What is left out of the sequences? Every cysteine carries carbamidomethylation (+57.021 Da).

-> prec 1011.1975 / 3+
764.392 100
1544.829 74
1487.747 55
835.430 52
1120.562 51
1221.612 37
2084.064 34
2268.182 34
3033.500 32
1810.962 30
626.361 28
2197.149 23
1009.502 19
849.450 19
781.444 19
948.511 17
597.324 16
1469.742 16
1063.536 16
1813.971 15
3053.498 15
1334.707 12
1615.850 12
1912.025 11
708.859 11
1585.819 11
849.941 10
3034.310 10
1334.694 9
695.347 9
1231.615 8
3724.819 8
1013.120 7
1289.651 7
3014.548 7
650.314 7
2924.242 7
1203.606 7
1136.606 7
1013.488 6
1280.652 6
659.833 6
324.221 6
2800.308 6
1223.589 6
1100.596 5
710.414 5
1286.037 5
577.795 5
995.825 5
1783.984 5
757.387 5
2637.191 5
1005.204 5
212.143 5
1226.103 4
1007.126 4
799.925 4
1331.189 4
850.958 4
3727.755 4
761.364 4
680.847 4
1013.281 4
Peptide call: TTGLVVGSGHGTSYVAPIITGDLAPIDTYR (90%)
PTMs: none
Molecular formula: C135H215N35O44
Calculated monoisotopic mass: 3030.5662 Da
Mass error: +1.5 ppm
Matched intensity: 64%
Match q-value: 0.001
Protein match: Actin-like 11 (Actl11, Q9D5V1)
Location: 991-1020
Species: Mus musculus
Stretches of unproven order: T1-V5, V6-S13, Y14-V15, P17-I18, P25-R30
Fragment assignments: 764.392 y6 | 835.430 y7 | 948.511 y8 | 1063.536 y9 | 1120.562 y10 | 1221.612 y11 | 1334.694 y12 | 1544.829 y14 | 1280.652 y25(2+) | 577.795 b13(2+) | 708.859 b15(2+) | 1487.747 b16 | 849.450 b18(2+) | 1810.962 b19 | 1912.025 b20 | 2084.064 b22 | 2197.149 b23 | 2268.182 b24 | 650.314 y5-17 | 1203.606 y11-18 | 799.925 y15-17(2+) | 1469.742 b16-18 | 597.324 internal PIITGD

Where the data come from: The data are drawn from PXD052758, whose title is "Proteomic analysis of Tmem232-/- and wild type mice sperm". Sampled organism(s): Mus musculus. Experimental condition: material: sperm from caudal epididymis; time: 8 weeks old; multiplexed genotypes: Tmem232 knockout and wild type. The digestion used trypsin. Instrument of acquisition: timsTOF Pro. Charge deconvolution was applied to those fragments whose charge was readable.